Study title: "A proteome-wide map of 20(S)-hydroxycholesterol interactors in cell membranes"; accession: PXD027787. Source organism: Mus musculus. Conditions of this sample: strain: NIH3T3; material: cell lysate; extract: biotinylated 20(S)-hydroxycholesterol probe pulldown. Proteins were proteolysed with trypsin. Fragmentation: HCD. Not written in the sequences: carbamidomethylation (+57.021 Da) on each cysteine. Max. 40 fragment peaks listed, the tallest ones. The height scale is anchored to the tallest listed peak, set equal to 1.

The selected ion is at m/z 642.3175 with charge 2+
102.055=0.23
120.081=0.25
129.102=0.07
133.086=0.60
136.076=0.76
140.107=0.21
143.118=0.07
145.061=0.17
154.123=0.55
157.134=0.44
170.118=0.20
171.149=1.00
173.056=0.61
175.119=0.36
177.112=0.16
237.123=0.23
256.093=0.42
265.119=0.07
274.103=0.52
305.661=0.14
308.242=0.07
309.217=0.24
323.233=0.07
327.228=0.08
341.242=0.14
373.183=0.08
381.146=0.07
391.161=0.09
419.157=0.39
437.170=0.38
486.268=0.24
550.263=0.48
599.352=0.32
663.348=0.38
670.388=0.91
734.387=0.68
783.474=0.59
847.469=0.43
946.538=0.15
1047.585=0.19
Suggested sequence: (+43.01)-ETYLAILM(+15.99)DR (90%)
Mods: carbamylation on the N-terminus and oxidation on M8 | Molecular formula: C55H90N14O19S | Error: -1.8 ppm | Bond coverage: 7 of 9 | From protein: Succinate--CoA ligase [GDP-forming] subunit beta, mitochondrial (Suclg2, Q9Z2I8) | Measured neutral mass: 1282.620 Da | Order taken from the database: L7-D9
Interpreted peaks:
102.055=0.23 imm(E)
120.081=0.25 ?
129.102=0.07 ?
133.086=0.60 ?
136.076=0.76 imm(Y)
140.107=0.21 ?
143.118=0.07 ?
145.061=0.17 a_1
154.123=0.55 ?
157.134=0.44 ?
170.118=0.20 ?
171.149=1.00 ?
173.056=0.61 b_1
175.119=0.36 y_1
177.112=0.16 ?
237.123=0.23 internal TY-CO
256.093=0.42 b_2-H2O
265.119=0.07 internal TY
274.103=0.52 b_2
305.661=0.14 ?
308.242=0.07 ?
309.217=0.24 ?
323.233=0.07 ?
327.228=0.08 ?
341.242=0.14 ?
373.183=0.08 y_3-CH4SO
381.146=0.07 ?
391.161=0.09 ?
419.157=0.39 b_3-H2O
437.170=0.38 b_3
486.268=0.24 y_4-CH4SO
550.263=0.48 y_4
599.352=0.32 y_5-CH4SO
663.348=0.38 y_5
670.388=0.91 y_6-CH4SO
734.387=0.68 y_6
783.474=0.59 y_7-CH4SO
847.469=0.43 ?
946.538=0.15 y_8-CH4SO
1047.585=0.19 y_9-CH4SO